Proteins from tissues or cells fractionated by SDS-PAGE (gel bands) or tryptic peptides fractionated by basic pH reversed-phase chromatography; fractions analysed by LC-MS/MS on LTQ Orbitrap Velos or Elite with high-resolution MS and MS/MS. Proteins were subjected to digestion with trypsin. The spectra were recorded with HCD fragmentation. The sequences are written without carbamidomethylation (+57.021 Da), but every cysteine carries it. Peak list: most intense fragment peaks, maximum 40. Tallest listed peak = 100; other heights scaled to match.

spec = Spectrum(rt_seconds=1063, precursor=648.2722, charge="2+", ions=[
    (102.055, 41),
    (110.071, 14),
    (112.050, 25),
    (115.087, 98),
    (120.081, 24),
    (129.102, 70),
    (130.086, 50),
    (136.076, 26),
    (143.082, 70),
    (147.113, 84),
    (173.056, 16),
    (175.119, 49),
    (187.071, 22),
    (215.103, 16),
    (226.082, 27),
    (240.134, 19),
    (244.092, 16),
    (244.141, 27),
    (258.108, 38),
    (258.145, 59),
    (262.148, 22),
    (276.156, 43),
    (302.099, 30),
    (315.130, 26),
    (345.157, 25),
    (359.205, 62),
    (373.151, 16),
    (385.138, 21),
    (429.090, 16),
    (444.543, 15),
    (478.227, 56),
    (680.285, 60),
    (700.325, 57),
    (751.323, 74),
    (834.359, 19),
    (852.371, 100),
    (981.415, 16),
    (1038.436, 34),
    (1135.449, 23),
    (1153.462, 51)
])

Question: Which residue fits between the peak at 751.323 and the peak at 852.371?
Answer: Here the gap is 101.048, a match for threonine (T) with its residue mass of 101.048.

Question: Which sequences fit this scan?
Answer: [Carbamyl]-VDGETASDSESR
Chance of being right: 0.99

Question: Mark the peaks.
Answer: 175.119 y1, 262.148 y2, 478.227 y4, 680.285 y6, 751.323 y7, 852.371 y8, 981.415 y9, 1038.436 y10, 1153.462 y11, 143.082 b1, 258.108 b2, 315.130 b3, 244.141 y2-H2O, 834.359 y8-H2O, 1135.449 y11-H2O, 115.087 a1, 173.056 internal DG, 187.071 internal GE, 302.099 internal DGE, 102.055 Imm-E

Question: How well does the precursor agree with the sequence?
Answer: Error in ppm: +2.0 (calculated m/z 648.2709).

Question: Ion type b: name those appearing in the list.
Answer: b1, b2 and b3.

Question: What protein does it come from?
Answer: Phosphatidate cytidylyltransferase 2 (CDS2, O95674), residues 27 to 38.